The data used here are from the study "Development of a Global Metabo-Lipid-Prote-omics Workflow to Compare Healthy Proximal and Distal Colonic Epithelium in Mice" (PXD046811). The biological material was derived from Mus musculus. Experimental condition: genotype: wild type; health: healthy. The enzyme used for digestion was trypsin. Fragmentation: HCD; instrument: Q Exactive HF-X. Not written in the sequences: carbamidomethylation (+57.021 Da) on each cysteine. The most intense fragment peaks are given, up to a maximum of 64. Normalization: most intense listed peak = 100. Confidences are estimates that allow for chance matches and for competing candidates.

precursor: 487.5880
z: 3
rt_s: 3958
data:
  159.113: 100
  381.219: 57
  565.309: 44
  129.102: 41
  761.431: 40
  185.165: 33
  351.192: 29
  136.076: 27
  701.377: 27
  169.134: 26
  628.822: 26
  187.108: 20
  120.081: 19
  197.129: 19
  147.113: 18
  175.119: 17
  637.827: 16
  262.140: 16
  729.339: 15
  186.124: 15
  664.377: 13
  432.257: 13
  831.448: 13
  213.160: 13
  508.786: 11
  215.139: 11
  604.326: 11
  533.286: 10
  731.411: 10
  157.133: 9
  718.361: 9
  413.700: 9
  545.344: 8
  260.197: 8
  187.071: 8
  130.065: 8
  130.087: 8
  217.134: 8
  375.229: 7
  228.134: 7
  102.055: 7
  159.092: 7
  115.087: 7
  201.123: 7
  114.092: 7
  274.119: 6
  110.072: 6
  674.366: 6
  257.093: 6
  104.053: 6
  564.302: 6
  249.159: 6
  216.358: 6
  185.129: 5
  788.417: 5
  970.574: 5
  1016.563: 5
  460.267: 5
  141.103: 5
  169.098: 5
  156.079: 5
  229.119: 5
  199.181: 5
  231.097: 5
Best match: SVEEGKIDDILDK
Probability correct: 0.99
Not ruled out: none in contention
Calculated monoisotopic mass: 1459.7406 Da
Mass error: +1.1 ppm
Share of listed intensity explained: 33%
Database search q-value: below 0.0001
Measured neutral mass: 1459.742 Da
Order not shown by the fragments: S1-V2, G5-K6, D8-I10
Labelled peaks: 159.113 (a2), 129.102 (y1-H2O), 628.822 (y11-H2O(2+)), 187.108 (b2), 147.113 (y1), 637.827 (y11(2+)), 262.140 (y2), 831.448 (y7), 508.786 (y9(2+)), 718.361 (y6), 130.087 (y1-NH3), 375.229 (y3), 102.055 (imm(E)), 564.302 (y10-H2O(2+)), 1016.563 (y9), 169.098 (b2-H2O)